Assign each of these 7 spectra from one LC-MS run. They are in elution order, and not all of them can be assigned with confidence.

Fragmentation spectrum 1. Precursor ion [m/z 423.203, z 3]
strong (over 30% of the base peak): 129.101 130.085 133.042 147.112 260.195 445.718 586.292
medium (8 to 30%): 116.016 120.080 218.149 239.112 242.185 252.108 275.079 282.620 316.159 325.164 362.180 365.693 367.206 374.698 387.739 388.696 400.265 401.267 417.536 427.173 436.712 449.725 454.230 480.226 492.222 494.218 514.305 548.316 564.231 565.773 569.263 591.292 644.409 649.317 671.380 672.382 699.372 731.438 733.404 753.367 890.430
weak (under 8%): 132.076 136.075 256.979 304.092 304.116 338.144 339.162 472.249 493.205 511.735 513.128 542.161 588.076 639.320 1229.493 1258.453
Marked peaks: y_1+ = 147.112, y_2+ = 218.149, y_4+ = 492.222, y_5+ = 591.292, y_7++ = 449.725, y_9++ = 565.773, b_2+ = 239.112, b_4+ = 564.231, b_4++ = 282.620, b_5++ = 339.162, b_6++ = 388.696, b_7+ = 890.430, b_7++ = 445.718, y_1-H2O+ = 129.101, y_1-NH3+ = 130.085, b_7-H2O++ = 436.712, precursor-NH3+++ = 417.536, internal-TMH(cam) = 427.173, imm. C(cam) = 133.042
Call: HTMH(cam)IVNC(cam)AK (55%); else HTM(cam)HIVNC(cam)AK (15%); else another sequence or form (30%)
The fragments leave the site open.

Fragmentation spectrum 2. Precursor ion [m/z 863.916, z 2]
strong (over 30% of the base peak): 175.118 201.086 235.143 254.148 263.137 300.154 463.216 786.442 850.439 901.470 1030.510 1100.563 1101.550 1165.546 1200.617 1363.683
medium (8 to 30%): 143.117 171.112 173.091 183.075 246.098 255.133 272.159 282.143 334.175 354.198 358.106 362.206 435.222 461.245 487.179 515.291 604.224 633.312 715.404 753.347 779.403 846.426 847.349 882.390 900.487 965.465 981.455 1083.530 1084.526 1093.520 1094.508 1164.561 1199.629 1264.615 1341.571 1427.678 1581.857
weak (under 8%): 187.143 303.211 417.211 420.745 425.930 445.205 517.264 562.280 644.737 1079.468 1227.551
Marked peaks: y_1+ = 175.118, y_2+ = 303.211, y_6+ = 779.403, y_7+ = 850.439, y_8+ = 965.465, y_9+ = 1094.508, y_10+ = 1165.546, y_11+ = 1264.615, y_12+ = 1427.678, b_2+ = 201.086, b_3+ = 300.154, b_4+ = 463.216, b_5+ = 562.280, y_4-CH4SO+ = 515.291, y_6-CH4SO+ = 715.404, y_7-CH4SO+ = 786.442, y_7-NH3++ = 417.211, y_8-CH4SO+ = 901.470, y_9-CH4SO+ = 1030.510, y_10-CH4SO+ = 1101.550, y_11-CH4SO+ = 1200.617, y_12-CH4SO+ = 1363.683, b_2-H2O+ = 183.075, b_3-H2O+ = 282.143, b_4-H2O+ = 445.205, a_2+ = 173.091, a_3+ = 272.159, a_4+ = 435.222, internal-AVY = 334.175, internal-VYV = 362.206
Call: EAVYVAEN(deam)ASLEM(ox)KR (99%)

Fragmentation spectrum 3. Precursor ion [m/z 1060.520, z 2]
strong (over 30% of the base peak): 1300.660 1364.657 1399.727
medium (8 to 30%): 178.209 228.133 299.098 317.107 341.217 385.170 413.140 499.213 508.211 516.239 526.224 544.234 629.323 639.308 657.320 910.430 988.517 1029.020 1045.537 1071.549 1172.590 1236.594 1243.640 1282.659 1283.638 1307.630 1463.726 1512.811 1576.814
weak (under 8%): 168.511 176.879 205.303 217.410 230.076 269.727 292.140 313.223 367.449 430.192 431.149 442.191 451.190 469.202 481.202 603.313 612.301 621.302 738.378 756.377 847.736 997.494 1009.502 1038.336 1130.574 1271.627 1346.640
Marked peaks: y_5+ = 603.313, y_8+ = 988.517, y_10+ = 1236.594, y_11+ = 1307.630, y_12+ = 1364.657, y_13+ = 1463.726, y_14+ = 1576.814, b_4+ = 317.107, b_6+ = 431.149, b_7+ = 544.234, b_8+ = 657.320, b_9+ = 756.377, y_9-CH4SO+ = 1071.549, y_11-CH4SO+ = 1243.640, y_12-CH4SO+ = 1300.660, y_12-H2O+ = 1346.640, y_13-CH4SO+ = 1399.727, y_14-CH4SO+ = 1512.811, b_4-H2O+ = 299.098, b_6-H2O+ = 413.140, b_7-H2O+ = 526.224, b_8-H2O+ = 639.308, b_9-H2O+ = 738.378, a_7+ = 516.239, a_8+ = 629.323, internal-GGL = 228.133, internal-N(deam)GG = 230.076, internal-GGLL = 341.217
Call: GGSN(deam)GGLLVGATM(ox)TQRPDLMK (85%); else another sequence or form (15%)

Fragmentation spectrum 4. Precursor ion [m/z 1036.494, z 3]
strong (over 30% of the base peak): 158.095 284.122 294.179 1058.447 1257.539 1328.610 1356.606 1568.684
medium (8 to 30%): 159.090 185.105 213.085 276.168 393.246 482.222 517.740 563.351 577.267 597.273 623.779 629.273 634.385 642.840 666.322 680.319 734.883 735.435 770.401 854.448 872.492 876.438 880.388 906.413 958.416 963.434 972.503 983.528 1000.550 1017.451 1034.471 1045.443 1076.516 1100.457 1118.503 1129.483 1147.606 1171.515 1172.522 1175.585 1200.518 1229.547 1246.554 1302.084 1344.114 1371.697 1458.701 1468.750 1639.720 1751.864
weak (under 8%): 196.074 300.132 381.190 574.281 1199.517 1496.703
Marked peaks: y_2+ = 294.179, y_3+ = 393.246, y_5+ = 563.351, y_6+ = 634.385, y_7+ = 735.435, y_8+ = 872.492, y_9+ = 1000.550, y_10+ = 1147.606, y_11++ = 642.840, y_12+ = 1371.697, y_13+ = 1468.750, y_13++ = 734.883, y_14++ = 770.401, y_16+ = 1751.864, y_16++ = 876.438, b_2+ = 300.132, b_9+ = 1058.447, b_10+ = 1129.483, b_11+ = 1200.518, b_12+ = 1257.539, b_12++ = 629.273, b_13+ = 1356.606, b_15+ = 1568.684, b_16+ = 1639.720, b_21++ = 1118.503, y_2-H2O+ = 276.168, y_9-NH3+ = 983.528, b_3-H2O+ = 381.190, a_1+ = 185.105, a_11+ = 1172.522, a_12+ = 1229.547, a_13+ = 1328.610, internal-PD = 213.085, internal-PDA = 284.122, internal-PSHFQ = 597.273, imm. W = 159.090
Call: (+26)-WSVSGDREDAAGVPDAPSHFQHTAGLVFK (70%); else another sequence or form (30%)

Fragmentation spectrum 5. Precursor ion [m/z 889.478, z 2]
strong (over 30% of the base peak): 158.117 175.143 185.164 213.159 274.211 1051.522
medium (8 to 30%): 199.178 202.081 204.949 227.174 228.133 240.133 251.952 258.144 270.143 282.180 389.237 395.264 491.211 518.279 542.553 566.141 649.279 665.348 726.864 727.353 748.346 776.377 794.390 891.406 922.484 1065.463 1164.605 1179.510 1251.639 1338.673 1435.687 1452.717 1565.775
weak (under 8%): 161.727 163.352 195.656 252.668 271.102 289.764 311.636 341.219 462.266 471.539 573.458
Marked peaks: no assignments
Call: not identified

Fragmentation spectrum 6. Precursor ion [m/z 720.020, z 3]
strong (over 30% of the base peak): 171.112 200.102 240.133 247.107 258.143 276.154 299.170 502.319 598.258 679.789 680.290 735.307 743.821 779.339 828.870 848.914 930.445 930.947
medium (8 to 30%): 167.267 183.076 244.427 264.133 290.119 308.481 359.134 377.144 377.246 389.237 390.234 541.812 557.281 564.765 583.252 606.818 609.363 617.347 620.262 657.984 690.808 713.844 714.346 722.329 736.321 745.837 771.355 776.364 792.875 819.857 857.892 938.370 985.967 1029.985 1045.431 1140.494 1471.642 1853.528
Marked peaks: y_2+ = 276.154, y_3+ = 389.237, y_4+ = 502.319, y_5+ = 617.347, y_10+ = 1140.494, y_16++ = 848.914, y_17++ = 930.445, y_19++ = 1029.985, b_2+ = 171.112, b_3+ = 299.170, y_2-H2O+ = 258.143, y_8-H2O+ = 938.370, y_18-NH3++ = 985.967, precursor-NH3+++ = 714.346, y_17++ isotope = 930.947
Call: VAQYGISSVIALADDDLIEK + a calcium ion in place of two protons (+37.947 Da) (site open) (40%); else another sequence or form (60%)

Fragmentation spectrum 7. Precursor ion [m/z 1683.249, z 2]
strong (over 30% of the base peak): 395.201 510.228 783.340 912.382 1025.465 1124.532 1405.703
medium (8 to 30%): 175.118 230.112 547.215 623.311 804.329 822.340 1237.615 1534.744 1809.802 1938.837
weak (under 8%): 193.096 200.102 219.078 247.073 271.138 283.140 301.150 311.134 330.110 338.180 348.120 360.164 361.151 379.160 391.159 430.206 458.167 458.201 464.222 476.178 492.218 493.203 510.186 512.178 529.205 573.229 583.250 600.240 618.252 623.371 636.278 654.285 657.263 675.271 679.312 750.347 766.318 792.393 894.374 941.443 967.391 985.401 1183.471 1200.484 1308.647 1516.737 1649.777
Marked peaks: y_1+ = 175.118, y_2+ = 338.180, y_3+ = 395.201, y_4+ = 510.228, y_5+ = 623.311, y_6+ = 783.340, y_7+ = 912.382, y_8+ = 1025.465, y_9+ = 1124.532, y_10+ = 1237.615, y_11+ = 1308.647, y_12+ = 1405.703, y_13+ = 1534.744, y_14+ = 1649.777, y_15+ = 1809.802, y_16+ = 1938.837, b_2+ = 247.073, b_3+ = 348.120, b_4+ = 476.178, b_5+ = 547.215, b_6+ = 618.252, b_7+ = 675.271, b_8+ = 822.340, b_9+ = 985.401, b_11+ = 1200.484, y_4-H2O+ = 492.218, y_4-NH3+ = 493.203, y_6-NH3+ = 766.318, y_7-H2O+ = 894.374, y_13-H2O+ = 1516.737, b_3-H2O+ = 330.110, b_4-H2O+ = 458.167, b_5-H2O+ = 529.205, b_6-H2O+ = 600.240, b_7-H2O+ = 657.263, b_8-H2O+ = 804.329, b_9-H2O+ = 967.391, b_11-NH3+ = 1183.471, a_2+ = 219.078, internal-QA = 200.102, internal-TQ = 230.112, internal-QAA = 271.138, internal-FY-CO = 283.140, internal-TQA = 301.150, internal-FY = 311.134, internal-MTQ = 361.151, internal-YNT = 379.160, internal-PALVIE = 623.371
Call: DMTQAAGFYNTLLEC(cam)DEPALVIEC(cam)LN(deam)GYR as its M+1 isotope (90%)

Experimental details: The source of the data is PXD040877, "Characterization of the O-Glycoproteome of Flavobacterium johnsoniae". Species: Flavobacterium johnsoniae UW101. Cells fractionated into membrane, soluble and culture fluid; SDS-PAGE, 12 gel bands excised, in-gel trypsin digestion; label-free LC-MS/MS on Orbitrap Fusion Lumos. Proteins were proteolysed with trypsin. Spectra from Orbitrap Fusion Lumos.